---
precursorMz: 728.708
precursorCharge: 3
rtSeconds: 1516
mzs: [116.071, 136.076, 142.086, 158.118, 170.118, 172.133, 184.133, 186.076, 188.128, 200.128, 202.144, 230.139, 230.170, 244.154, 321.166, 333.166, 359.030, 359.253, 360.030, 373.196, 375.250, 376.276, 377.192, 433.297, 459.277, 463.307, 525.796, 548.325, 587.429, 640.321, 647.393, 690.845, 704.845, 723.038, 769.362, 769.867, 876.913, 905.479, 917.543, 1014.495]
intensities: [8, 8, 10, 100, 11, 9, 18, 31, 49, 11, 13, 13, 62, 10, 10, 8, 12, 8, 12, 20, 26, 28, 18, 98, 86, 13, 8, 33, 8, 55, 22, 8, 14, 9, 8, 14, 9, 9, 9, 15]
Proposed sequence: (+229.16)-K(+229.16)GTGDC(+57.02)SDEEVDGK(+229.16), probability 0.99
Molecular formula: C81[13C]12H153N20[15N]3O34S
Calculated monoisotopic mass: 2183.0985 Da
Bonds covered: 8 of 13
Source protein: Myosin-9 (Myh9, Q8VDD5)
Residues: 1937-1950
Species: Mus musculus
Precursor neutral mass: 2183.102 Da
Order not fixed by the main ion series: G2-D5, C6-D8
Labelled peaks: 376.276 (y1), 433.297 (y2), 548.325 (y3), 647.393 (y4), 905.479 (y6), 587.429 (b1), 917.543 (b5), 459.277 (b5(2+)), 640.321 (b8(2+)), 704.845 (b9(2+)), 769.362 (b10(2+)), 359.253 (y1-NH3), 723.038 (p-NH3(3+)), 230.170 (cleaved tag), 769.867 (b10(2+) 13C)

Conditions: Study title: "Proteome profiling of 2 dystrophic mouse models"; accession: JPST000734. Biological source: Mus musculus. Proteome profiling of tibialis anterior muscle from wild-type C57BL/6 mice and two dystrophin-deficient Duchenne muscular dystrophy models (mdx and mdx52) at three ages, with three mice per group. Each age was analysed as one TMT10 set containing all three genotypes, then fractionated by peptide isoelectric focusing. Experimental condition: strain: C57BL/6 background; material: tibialis anterior muscle; health: mixed: healthy and Duchenne muscular dystrophy models; time: 16 weeks of age; multiplexed genotypes: wild type, mdx, mdx52 (3 mice each); fraction: IEF fraction 28. Proteolysis was carried out with trypsin. Fragment spectra were generated by HCD and measured on Q Exactive.